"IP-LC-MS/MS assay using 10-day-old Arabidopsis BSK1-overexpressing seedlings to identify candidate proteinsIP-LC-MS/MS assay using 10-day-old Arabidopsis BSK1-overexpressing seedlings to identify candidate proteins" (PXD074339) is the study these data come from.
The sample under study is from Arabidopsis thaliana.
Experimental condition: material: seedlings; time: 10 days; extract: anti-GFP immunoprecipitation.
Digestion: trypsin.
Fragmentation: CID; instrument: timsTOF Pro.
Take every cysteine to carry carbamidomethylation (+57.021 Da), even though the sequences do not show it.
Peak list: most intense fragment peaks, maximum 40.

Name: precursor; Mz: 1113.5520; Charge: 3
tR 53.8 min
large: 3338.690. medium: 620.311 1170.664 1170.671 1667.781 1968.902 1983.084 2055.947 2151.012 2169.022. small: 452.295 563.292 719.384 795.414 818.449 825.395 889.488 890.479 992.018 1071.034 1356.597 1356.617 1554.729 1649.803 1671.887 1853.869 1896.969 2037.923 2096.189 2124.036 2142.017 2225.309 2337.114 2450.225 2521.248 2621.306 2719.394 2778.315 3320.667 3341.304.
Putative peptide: ACTALGDHGDSSALPTLWDSLPAIAVVGGQSSGK
How sure: 85%
Runners-up: none in contention
Modified residues: only the fixed ones | Elemental formula: C143H228N40O50S | Theoretical neutral mass: 3337.6249 Da | Matched intensity: 84% | Bonds covered: 14 of 33 | Order not fixed by the main ion series: A1-A13, P15-T16, P22-A23, G29-K34
Annotated peaks:
563.29: y6+
620.31: y7+
719.38: y8+
818.45: y9+
889.49: y10+
1170.66: y13+
1671.89: y17+
1983.08: y20+
2096.19: y21+
1356.60: b14+
1554.73: b16+
1667.78: b17+
1853.87: b18+
1968.90: b19+
2055.95: b20+
2169.02: b21+
2337.11: b23+
2450.23: b24+
2521.25: b25+
2719.39: b27+
1649.80: b17-H2O+
825.40: b17-H2O++
2037.92: b20-H2O+
2151.01: b21-H2O+
3338.69: prec+
452.30: PAIAV internal